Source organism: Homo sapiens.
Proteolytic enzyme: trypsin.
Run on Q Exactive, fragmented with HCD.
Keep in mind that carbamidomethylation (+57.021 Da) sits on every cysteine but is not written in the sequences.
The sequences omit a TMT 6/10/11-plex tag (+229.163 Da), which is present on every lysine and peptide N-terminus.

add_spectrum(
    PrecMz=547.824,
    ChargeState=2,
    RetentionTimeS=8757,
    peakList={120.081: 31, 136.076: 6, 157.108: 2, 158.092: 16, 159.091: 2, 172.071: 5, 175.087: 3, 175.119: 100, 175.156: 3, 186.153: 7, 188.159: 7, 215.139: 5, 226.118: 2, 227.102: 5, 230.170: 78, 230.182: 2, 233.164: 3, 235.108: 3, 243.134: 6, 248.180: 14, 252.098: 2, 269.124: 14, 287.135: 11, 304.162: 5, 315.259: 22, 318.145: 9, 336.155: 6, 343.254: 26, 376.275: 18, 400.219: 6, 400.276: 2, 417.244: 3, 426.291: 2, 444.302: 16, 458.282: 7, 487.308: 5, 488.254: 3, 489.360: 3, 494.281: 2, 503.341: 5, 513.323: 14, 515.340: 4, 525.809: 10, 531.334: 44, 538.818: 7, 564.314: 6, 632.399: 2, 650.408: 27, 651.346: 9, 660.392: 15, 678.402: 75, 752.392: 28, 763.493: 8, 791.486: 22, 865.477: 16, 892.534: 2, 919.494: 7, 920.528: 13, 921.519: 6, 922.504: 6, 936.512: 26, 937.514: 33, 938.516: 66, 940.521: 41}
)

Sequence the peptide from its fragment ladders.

Since the precursor at m/z 547.824 has charge 2+, its neutral mass is 1093.633 Da.

y ions, from the C-terminus, starting at water plus a proton (19.018):
y1 175.119: +156.101 = R
y2 304.162: +129.043 = E
y3 417.244: +113.082 = L/I
y4 564.314: +147.070 = F
y5 651.346: +87.032 = S
y6 752.392: +101.046 = T
Delta mass, final y ion to intact peptide (MH+): 342.25 = L/I with the terminal +229.16

b series | from N-terminus | start H+ (1.007):
b1 343.254: +342.247 = L/I with the terminal +229.16
b2 444.302: +101.048 = T
b3 531.334: +87.032 = S
b4 678.402: +147.068 = F
b5 791.486: +113.084 = L/I
b6 920.528: +129.042 = E
Subtract the last b ion from the whole peptide (MH+, less water): 156.10 = R

Peptide match LTSFIER; calc. mass 1093.633 Da. Telling L from I takes more than these masses.

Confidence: 99%
Peak labels: y1 at 175.119, intact tag at 230.170, b4 at 678.402, b3 at 531.334, imm. F at 120.081, y6 at 752.392, a4 at 650.408, b1 at 343.254, a1 at 315.259, b5 at 791.486, b2 at 444.302, y1-17 at 158.092, b4-18 at 660.392, b3-18 at 513.323, b6 at 920.528, y2-17 at 287.135, TSF-18 internal at 318.145, y5 at 651.346, a5 at 763.493, precursor-18(2+) at 538.818, IE internal at 243.134, y3-17 at 400.219, TSF internal at 336.155, y4 at 564.314, y2 at 304.162, a3 at 503.341, IE-28 internal at 215.139, SF internal at 235.108, y3 at 417.244, y1-18 at 157.108, a6 at 892.534, b2-18 at 426.291